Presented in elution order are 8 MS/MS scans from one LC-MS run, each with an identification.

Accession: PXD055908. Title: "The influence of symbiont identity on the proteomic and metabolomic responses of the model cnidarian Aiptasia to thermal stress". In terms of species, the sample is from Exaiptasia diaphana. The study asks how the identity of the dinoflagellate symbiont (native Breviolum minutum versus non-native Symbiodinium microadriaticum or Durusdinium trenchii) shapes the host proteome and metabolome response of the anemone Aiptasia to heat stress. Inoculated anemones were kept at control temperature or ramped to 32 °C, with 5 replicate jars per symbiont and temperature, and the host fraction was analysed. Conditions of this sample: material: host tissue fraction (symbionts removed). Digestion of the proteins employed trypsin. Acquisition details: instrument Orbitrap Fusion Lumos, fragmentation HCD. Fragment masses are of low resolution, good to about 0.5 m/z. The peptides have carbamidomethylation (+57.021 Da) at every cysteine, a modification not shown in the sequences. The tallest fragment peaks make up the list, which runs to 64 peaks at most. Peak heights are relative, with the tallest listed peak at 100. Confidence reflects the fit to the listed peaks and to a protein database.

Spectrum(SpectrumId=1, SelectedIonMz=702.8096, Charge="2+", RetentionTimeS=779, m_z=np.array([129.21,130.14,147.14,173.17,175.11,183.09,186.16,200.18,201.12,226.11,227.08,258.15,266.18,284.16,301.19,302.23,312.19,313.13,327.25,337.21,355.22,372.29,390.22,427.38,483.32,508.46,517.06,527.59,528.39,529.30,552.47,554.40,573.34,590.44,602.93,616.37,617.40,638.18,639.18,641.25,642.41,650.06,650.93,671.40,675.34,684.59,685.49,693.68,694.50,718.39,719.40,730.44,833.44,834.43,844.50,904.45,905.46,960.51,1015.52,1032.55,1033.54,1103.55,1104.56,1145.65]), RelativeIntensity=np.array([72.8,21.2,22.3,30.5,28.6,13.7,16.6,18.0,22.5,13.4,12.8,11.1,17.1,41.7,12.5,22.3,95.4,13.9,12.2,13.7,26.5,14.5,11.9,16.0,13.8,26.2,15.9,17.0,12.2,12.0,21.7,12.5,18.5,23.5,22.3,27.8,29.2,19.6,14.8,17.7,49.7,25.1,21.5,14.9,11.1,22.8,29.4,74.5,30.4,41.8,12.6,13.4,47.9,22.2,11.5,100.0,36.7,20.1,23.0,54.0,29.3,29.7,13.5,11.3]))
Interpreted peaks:
175.11 → y1
312.19 → y2
427.38 → y3
590.44 → y4
718.39 → y5
833.44 → y6
904.45 → y7
1032.55 → y8
517.06 → y8^2+
1103.55 → y9
552.47 → y9^2+
602.93 → y10^2+
201.12 → b2
302.23 → b3
573.34 → y4-17
1015.52 → y8-17
183.09 → b2-18
284.16 → b3-18
355.22 → b4-18
483.32 → b5-18
554.40 → b6-18
960.51 → b9-18
173.17 → a2
693.68 → prec-18^2+
719.40 → y5 iso1
834.43 → y6 iso1
905.46 → y7 iso1
1033.54 → y8 iso1
1104.56 → y9 iso1
Matches:
1) EATAQADQYDHR	firm
Bond coverage: 10 of 11
Order taken from the database: E1-A2

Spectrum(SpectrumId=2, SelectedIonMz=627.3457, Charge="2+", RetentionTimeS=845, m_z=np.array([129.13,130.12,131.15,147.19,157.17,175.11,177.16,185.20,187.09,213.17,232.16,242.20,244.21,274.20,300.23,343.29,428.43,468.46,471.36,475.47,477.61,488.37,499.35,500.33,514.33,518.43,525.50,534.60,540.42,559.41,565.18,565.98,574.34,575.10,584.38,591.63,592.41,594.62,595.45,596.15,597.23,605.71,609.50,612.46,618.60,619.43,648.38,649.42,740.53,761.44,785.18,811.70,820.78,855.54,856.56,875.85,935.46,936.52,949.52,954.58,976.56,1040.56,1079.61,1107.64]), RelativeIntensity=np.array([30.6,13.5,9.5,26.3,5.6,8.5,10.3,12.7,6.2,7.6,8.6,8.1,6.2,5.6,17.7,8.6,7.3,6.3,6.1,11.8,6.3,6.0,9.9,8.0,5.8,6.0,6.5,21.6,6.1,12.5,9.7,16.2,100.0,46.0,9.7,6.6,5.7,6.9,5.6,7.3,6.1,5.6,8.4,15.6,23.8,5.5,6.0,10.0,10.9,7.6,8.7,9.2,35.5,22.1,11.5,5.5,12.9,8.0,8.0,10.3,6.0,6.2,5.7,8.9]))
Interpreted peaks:
147.19 → y1
475.47 → y5
612.46 → y6
740.53 → y7
855.54 → y8
428.43 → y8^2+
954.58 → y9
534.60 → y10^2+
187.09 → b2
300.23 → b3
514.33 → b5
1107.64 → b11
129.13 → y1-18
242.20 → y2-18
761.44 → b7-18
976.56 → b10-18
1079.61 → a11
618.60 → prec-18^2+
856.56 → y8 iso1
Matches:
1) ADLVDKHGASIK	firm
Bond coverage: 7 of 11
Order taken from the database: A1-D2, G8-I11

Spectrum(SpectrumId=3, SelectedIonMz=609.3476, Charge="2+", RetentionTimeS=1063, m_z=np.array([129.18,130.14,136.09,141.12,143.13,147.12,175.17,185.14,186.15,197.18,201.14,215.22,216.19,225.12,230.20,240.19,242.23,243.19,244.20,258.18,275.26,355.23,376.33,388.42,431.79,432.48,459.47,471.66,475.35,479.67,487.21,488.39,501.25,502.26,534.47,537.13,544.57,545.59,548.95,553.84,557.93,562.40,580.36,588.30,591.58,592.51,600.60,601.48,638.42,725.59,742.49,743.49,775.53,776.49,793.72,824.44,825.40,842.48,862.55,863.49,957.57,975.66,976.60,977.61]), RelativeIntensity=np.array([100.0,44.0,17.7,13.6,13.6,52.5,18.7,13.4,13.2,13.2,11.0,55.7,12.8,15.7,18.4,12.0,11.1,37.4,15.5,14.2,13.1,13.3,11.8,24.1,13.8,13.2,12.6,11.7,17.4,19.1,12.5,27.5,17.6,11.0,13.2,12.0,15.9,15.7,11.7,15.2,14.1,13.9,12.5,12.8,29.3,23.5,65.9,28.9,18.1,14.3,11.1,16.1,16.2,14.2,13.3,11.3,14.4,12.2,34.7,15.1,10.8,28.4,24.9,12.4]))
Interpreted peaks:
147.12 → y1
275.26 → y2
376.33 → y3
475.35 → y4
638.42 → y5
775.53 → y6
388.42 → y6^2+
862.55 → y7
431.79 → y7^2+
975.66 → y8
488.39 → y8^2+
243.19 → b2
580.36 → b5
743.49 → b6
842.48 → b7
129.18 → y1-18
957.57 → y8-18
225.12 → b2-18
562.40 → b5-18
824.44 → b7-18
215.22 → a2
600.60 → prec-18^2+
136.09 → immonium Y
863.49 → y7 iso1
Matches:
1) ELLSHYVTKK	firm
Bond coverage: 8 of 9
Order taken from the database: E1-L2

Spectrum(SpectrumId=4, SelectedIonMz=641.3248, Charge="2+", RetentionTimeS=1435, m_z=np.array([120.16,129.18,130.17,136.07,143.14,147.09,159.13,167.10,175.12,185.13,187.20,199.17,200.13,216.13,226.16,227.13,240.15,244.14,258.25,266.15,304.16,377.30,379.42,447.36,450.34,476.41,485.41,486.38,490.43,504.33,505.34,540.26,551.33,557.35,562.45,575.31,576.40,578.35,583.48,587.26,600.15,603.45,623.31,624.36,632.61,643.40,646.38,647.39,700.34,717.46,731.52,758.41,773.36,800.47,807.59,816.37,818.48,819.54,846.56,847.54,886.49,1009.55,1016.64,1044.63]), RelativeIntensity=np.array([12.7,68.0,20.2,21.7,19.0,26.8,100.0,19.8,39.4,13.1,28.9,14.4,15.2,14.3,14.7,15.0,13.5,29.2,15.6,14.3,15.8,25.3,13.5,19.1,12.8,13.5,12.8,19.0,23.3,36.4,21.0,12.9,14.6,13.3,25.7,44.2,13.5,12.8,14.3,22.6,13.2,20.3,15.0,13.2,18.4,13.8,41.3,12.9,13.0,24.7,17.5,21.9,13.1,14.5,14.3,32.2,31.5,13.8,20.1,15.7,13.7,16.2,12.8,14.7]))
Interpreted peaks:
175.12 → y1
377.30 → y3
490.43 → y4
603.45 → y5
731.52 → y6
846.56 → y7
1009.55 → y8
562.45 → y9^2+
159.13 → b2
551.33 → b5
632.61 → prec-18^2+
136.07 → immonium Y
Matches:
1) SANYDKIISDR	firm
Bond coverage: 8 of 10
Order taken from the database: S1-A2, S9-D10

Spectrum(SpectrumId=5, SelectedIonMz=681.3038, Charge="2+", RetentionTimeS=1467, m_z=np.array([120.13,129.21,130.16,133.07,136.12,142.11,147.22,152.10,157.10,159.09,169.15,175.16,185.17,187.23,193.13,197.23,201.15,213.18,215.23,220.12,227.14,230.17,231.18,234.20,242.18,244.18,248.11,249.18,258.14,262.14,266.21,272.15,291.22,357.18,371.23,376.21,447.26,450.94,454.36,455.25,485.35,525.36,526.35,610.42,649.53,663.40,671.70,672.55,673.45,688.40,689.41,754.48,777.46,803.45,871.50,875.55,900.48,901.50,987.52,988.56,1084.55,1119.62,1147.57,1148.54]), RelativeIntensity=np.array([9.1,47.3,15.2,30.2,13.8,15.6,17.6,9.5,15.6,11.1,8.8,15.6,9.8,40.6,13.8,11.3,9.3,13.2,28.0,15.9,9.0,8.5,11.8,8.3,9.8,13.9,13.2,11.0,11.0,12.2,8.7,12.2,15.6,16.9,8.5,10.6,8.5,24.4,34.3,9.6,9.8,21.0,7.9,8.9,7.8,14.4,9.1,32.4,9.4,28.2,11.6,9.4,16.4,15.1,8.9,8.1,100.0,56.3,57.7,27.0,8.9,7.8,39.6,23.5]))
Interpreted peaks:
147.22 → y1
234.20 → y2
291.22 → y3
454.36 → y4
525.36 → y5
688.40 → y6
803.45 → y7
900.48 → y8
450.94 → y8^2+
987.52 → y9
1147.57 → y10
215.23 → b2
129.21 → y1-18
197.23 → b2-18
357.18 → b3-18
187.23 → a2
672.55 → prec-18^2+
136.12 → immonium Y
455.25 → y4 iso1
526.35 → y5 iso1
689.41 → y6 iso1
901.50 → y8 iso1
988.56 → y9 iso1
1148.54 → y10 iso1
Matches:
1) LTCSPDYAYGSK	firm
Bond coverage: 10 of 11
Order taken from the database: L1-T2

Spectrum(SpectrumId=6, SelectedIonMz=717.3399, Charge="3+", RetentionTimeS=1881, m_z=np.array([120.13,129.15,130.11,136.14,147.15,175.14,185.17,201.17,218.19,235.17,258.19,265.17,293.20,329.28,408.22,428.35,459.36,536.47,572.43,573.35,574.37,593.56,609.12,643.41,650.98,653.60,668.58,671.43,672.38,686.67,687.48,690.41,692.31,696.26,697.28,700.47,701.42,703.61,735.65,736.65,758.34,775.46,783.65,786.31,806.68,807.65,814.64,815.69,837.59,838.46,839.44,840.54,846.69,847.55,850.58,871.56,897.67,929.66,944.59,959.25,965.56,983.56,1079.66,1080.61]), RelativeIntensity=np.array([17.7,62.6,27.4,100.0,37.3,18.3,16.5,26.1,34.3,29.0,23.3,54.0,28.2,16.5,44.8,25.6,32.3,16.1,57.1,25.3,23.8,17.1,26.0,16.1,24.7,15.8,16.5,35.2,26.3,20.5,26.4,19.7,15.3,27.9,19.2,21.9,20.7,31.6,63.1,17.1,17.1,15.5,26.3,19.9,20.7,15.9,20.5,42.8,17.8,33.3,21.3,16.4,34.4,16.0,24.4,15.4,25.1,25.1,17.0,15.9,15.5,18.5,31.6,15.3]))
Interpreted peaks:
147.15 → y1
218.19 → y2
459.36 → y4
574.37 → y5
687.48 → y6
850.58 → y7
965.56 → y8
1079.66 → y9
609.12 → y10^2+
235.17 → b2
692.31 → b6
536.47 → b9^2+
593.56 → b10^2+
650.98 → b11^2+
846.69 → b14^2+
129.15 → y1-18
201.17 → y2-17
329.28 → y3-17
837.59 → b14-18^2+
120.13 → a1
136.14 → immonium Y
1080.61 → y9 iso1
Matches:
1) M[Oxidation]SAEKEELHNDYIDLQAK	firm
Bond coverage: 11 of 17
Order taken from the database: M1-S2, A3-E6, E7-L8, L15-Q16

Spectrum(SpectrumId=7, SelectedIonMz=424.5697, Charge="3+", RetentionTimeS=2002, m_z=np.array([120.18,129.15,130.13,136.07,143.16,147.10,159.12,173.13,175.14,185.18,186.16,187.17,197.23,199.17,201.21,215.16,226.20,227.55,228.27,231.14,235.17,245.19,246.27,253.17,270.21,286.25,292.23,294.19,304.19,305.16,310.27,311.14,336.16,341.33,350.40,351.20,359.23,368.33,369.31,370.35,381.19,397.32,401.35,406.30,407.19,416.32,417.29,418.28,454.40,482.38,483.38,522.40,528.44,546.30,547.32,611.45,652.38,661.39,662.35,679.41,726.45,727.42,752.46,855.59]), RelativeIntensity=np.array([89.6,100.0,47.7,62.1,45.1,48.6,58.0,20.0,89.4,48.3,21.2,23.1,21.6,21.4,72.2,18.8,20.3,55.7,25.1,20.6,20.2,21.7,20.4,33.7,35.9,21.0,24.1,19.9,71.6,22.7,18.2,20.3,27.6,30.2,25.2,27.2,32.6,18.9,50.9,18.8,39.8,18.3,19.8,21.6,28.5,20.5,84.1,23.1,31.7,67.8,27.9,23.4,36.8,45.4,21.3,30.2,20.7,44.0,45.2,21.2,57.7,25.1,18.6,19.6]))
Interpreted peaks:
175.14 → y1
304.19 → y2
417.29 → y3
546.30 → y4
661.39 → y5
270.21 → b2
369.31 → b3
185.18 → b3^2+
482.38 → b4
611.45 → b5
726.45 → b6
855.59 → b7
341.33 → a3
418.28 → y3 iso1
483.38 → b4 iso1
547.32 → y4 iso1
727.42 → b6 iso1
Matches:
1) LRVLEDELER	firm
Bond coverage: 8 of 9
Order taken from the database: L1-R2

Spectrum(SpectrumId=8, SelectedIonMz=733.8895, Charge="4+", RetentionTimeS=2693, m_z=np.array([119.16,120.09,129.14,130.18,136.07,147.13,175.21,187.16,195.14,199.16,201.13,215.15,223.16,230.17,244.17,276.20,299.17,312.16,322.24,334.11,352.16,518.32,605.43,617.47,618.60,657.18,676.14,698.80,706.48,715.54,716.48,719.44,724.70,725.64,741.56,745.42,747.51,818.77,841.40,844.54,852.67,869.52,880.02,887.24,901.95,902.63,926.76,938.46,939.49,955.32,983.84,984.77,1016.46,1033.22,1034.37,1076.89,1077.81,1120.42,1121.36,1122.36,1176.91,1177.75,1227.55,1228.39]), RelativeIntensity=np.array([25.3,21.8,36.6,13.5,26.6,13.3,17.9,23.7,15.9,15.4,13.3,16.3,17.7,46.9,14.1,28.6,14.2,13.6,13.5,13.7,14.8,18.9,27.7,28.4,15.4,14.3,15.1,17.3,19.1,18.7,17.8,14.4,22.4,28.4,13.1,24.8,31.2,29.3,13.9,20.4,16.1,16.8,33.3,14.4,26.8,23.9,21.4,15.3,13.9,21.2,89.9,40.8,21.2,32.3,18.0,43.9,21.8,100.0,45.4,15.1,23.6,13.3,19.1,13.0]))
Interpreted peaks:
175.21 → y1
276.20 → y2
518.32 → y4
617.47 → y5
745.42 → y6
844.54 → y7
926.76 → y16^2+
955.32 → y17^2+
983.84 → y18^2+
1033.22 → y19^2+
1076.89 → y20^2+
1120.42 → y21^2+
747.51 → y21^3+
1176.91 → y22^2+
1227.55 → y23^2+
818.77 → y23^3+
230.17 → b2
299.17 → b3-18
136.07 → immonium Y
618.60 → y5 iso1
Matches:
1) TQSYTISSVGGPVRKPVSEDVQVIETR	firm
Bond coverage: 15 of 26
Order taken from the database: T1-Q2, S3-Y4, P12-D20, I24-E25